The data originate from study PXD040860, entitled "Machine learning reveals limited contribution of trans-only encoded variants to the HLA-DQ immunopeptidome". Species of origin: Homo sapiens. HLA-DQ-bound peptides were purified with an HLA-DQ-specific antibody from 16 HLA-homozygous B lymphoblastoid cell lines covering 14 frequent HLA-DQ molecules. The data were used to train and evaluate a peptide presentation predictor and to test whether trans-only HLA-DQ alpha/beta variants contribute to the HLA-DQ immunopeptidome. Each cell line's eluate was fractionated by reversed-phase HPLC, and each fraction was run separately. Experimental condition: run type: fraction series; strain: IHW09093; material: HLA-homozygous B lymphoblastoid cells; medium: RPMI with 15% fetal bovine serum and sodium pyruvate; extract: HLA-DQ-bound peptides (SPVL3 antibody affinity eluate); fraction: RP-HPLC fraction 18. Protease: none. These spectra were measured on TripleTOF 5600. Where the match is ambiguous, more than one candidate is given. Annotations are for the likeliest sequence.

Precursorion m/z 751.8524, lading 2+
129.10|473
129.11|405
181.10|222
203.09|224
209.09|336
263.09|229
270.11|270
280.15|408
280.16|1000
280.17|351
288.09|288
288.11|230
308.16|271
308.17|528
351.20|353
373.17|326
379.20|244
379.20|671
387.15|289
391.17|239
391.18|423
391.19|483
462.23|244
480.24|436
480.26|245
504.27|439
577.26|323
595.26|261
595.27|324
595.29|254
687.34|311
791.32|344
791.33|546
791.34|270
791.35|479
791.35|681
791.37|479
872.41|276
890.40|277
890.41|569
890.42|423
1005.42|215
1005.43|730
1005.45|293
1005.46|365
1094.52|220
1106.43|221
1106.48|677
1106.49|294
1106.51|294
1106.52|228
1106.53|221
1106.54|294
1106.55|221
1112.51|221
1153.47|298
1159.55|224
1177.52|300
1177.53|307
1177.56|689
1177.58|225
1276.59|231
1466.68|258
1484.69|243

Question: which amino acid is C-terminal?
Glutamate, E.

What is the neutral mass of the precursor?
1501.690 Da, from (m/z − 1.00728) × 2.

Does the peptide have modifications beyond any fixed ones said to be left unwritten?
Nope.

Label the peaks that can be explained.
1005.43,y9
1106.48,y10
890.41,y8
504.27,y4
480.24,b5-H2O
391.18,y3
209.09,b2-H2O
373.17,y3-H2O
595.27,b6-H2O
1177.52,y11
387.15,int. DVGD
288.09,int. GDD
872.41,y8-H2O
308.16,b3-H2O
791.34,y7
379.20,b4-H2O
1276.59,y12
263.09,y2
1112.51,b11
1094.52,b11-H2O

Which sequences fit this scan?
EPVATDVGDDLKDE (prob. 0.99)

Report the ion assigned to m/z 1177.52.
Assignment for m/z 1177.52: y11, i.e. the last 11 residues (ATDVGDDLKDE), charge 1+.